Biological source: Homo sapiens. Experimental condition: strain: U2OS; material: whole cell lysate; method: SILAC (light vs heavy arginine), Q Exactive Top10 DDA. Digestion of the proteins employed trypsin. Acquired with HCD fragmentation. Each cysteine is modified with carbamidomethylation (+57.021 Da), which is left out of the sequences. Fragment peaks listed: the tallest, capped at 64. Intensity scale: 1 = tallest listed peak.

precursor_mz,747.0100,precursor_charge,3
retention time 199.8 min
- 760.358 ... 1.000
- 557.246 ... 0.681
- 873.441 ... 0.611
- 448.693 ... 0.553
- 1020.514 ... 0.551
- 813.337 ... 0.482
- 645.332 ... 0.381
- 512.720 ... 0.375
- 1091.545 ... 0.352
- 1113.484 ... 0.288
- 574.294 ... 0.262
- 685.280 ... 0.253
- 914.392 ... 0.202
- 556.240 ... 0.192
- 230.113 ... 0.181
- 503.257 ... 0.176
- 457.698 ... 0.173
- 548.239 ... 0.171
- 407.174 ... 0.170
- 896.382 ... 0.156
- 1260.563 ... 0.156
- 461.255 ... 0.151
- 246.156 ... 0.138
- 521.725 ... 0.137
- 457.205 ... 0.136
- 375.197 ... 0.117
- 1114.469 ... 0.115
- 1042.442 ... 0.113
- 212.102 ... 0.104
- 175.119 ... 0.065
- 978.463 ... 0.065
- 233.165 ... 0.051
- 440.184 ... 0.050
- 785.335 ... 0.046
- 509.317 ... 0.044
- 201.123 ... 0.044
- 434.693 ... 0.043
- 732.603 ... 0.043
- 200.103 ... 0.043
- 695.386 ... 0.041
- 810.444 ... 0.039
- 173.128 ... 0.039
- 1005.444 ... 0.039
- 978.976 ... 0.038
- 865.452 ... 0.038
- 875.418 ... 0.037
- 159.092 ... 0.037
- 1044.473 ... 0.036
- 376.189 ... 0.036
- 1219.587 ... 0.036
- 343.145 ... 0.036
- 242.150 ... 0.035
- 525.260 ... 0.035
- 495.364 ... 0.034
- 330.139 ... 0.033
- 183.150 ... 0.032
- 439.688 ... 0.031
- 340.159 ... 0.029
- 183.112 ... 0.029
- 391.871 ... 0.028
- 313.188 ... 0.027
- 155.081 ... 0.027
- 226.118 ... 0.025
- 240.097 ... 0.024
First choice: [Acetyl]-M[Oxidation]PPYDEQTQAFIDAAQEAR
ID confidence: good, 90%
PTMs: acetylation on the N-terminus and oxidation on M1 | Formula: C96H143N25O35S | Monoisotopic mass: 2237.9899 Da | Bond coverage: 10 of 18 | Taxon: Homo sapiens | Order not fixed by the main ion series: M1-Q9
Peak identities:
* 175.119 = y1+
* 246.156 = y2+
* 375.197 = y3+
* 376.189 = internal-FID
* 503.257 = y4+
* 574.294 = y5+
* 645.332 = y6+
* 760.358 = y7+
* 873.441 = y8+
* 1020.514 = y9+
* 1091.545 = y10+